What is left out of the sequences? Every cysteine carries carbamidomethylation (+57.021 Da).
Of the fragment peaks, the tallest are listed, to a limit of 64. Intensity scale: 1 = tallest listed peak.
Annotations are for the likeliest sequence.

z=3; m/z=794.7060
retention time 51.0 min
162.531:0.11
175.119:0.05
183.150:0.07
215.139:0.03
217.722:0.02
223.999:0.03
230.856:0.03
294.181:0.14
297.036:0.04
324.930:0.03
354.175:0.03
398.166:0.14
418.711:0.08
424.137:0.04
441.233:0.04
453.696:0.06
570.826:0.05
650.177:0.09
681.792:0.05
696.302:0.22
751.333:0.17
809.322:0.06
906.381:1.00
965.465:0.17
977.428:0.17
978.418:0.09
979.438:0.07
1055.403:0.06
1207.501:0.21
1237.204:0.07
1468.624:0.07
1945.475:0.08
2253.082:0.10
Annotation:
y8 906.381
y11 1207.501
y9 977.428
b9 965.465
int PGQD 398.166
b3-18 294.181
y7 809.322
y8(2+) 453.696
y1 175.119
int PITE 441.233
int PQQ 354.175
b2 215.139
Hits: {"LTPGQDPQQPITEAPSSEESDR": 0.90}
Modifications: none; Monoisotopic mass: 2381.0983 Da; Precursor error: -0.9 ppm; Explained intensity: 58%; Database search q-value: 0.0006; Neutral mass: 2381.096 Da; Order not fixed by the main ion series: L1-T2, P3-Q9, P10-I11, T12-E13, S16-D21

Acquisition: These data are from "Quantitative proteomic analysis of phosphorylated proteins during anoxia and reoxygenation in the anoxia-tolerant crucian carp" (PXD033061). The sample material stems from Carassius carassius. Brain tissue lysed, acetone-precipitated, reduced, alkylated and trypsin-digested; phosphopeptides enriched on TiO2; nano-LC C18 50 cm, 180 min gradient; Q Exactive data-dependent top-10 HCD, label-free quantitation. Conditions of this sample: material: brain; extract: phosphopeptides (TiO2 enrichment). The peptides result from digestion with trypsin. Recorded on Q Exactive.